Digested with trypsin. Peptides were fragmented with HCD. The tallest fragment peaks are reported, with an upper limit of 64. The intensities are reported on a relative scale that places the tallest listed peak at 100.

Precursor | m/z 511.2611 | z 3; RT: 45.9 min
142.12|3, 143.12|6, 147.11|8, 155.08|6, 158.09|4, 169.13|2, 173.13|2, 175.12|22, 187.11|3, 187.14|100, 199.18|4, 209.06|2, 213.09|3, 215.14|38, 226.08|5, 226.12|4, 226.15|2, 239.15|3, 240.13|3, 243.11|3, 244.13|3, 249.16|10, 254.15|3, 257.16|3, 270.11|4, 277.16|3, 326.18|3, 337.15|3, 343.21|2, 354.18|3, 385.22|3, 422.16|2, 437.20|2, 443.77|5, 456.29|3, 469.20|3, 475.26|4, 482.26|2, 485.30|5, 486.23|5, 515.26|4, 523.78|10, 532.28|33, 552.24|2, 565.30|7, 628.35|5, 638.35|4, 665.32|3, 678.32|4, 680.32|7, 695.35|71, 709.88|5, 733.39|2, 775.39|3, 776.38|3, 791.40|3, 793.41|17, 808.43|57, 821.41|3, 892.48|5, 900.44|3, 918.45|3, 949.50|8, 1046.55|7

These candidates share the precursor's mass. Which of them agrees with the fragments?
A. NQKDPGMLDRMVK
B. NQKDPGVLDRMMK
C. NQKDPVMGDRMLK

B.

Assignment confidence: near certain, 99%
Peak labels:
- 147.11: y1
- 226.08: b2-NH3
- 243.11: b2
- 343.21: a3
- 354.18: b3-NH3
- 469.20: b4-NH3
- 486.23: b4
- 515.26: y9-NH3²⁺
- 523.78: y9²⁺
- 565.30: y4
- 680.32: y5
- 775.39: y6-H2O
- 776.38: y6-NH3
- 793.41: y6
- 892.48: y7
- 949.50: y8
- 1046.55: y9